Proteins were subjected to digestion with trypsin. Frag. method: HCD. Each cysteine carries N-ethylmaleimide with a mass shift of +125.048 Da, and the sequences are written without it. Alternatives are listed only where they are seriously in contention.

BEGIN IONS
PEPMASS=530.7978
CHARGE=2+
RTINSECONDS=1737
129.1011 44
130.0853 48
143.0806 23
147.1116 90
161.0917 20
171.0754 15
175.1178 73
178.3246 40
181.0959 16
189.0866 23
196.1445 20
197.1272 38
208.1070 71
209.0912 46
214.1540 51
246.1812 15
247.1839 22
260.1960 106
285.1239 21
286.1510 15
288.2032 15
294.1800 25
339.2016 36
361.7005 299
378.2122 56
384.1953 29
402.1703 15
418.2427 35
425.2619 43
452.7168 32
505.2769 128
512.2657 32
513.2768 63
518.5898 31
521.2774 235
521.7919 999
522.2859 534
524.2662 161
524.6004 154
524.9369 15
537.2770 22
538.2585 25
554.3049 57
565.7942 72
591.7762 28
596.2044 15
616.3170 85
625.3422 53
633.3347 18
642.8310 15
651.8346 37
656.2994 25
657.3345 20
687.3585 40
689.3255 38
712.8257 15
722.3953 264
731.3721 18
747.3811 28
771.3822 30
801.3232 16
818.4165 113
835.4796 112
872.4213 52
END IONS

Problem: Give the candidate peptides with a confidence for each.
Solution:
1. QPLPAEHLR	confident

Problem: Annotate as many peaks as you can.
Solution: 175.1178: y1, 288.2032: y2, 425.2619: y3, 554.3049: y4, 625.3422: y5, 722.3953: y6, 361.7005: y6(2+), 835.4796: y7, 418.2427: y7(2+), 339.2016: b3, 537.2770: y4-NH3, 208.1070: b2-H2O, 209.0912: b2-NH3, 521.7919: precursor-H2O(2+), 522.2859: precursor-NH3(2+)

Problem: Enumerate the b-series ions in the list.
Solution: b3.

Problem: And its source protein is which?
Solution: RHTO0S07e03026g1_1 (RHTO0S_07e03026g, A0A061AYR5, Rhodotorula toruloides), residues 61 to 69; the same sequence is also encoded elsewhere (other genes: 3).